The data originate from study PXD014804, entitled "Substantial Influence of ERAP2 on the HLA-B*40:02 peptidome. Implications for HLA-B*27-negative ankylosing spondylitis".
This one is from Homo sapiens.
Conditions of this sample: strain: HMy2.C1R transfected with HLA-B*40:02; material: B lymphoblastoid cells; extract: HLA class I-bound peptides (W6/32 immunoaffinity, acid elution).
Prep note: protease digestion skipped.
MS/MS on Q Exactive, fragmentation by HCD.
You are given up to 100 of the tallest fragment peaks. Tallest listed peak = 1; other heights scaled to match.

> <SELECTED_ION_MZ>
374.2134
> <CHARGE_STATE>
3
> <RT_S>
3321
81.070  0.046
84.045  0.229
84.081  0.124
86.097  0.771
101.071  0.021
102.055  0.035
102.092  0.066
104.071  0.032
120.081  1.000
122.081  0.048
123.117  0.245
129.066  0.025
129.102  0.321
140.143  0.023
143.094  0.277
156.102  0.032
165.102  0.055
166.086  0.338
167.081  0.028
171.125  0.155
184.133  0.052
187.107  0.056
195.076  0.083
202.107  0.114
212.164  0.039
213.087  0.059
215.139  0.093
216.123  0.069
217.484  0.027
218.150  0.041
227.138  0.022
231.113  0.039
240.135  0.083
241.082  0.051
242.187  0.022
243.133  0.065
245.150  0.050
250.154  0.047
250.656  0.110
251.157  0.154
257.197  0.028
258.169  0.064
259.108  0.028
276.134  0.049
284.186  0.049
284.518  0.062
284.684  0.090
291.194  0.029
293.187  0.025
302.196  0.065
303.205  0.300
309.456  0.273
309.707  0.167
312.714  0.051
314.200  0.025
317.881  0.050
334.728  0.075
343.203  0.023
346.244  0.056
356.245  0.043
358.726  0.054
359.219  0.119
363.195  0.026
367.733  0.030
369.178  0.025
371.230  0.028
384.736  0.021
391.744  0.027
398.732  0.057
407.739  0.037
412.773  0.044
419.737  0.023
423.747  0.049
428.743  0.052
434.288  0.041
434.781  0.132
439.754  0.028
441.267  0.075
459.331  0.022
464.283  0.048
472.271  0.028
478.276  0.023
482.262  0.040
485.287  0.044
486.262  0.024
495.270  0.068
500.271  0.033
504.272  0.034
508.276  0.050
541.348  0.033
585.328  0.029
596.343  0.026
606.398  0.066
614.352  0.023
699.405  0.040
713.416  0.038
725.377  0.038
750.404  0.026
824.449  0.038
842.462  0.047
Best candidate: IEKEIKDVF
Confidence: 99%
PTMs: none
Error: +0.7 ppm
Matched intensity: 36%
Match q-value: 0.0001
Organism: Homo sapiens
Identified fragments:
* 84.045 = Imm-E-H2O
* 84.081 = Imm-K-NH3
* 86.097 = Imm-L/I
* 102.055 = Imm-E
* 120.081 = Imm-F
* 166.086 = y1
* 215.139 = a2
* 243.133 = b2
* 371.230 = b3
* 419.737 = b7-H2O²⁺
* 428.743 = b7²⁺
* 439.754 = y7²⁺
* 478.276 = b8²⁺
* 482.262 = b4-H2O
* 495.270 = y8-H2O²⁺
* 500.271 = b4
* 504.272 = y8²⁺
* 508.276 = y4
* 750.404 = y6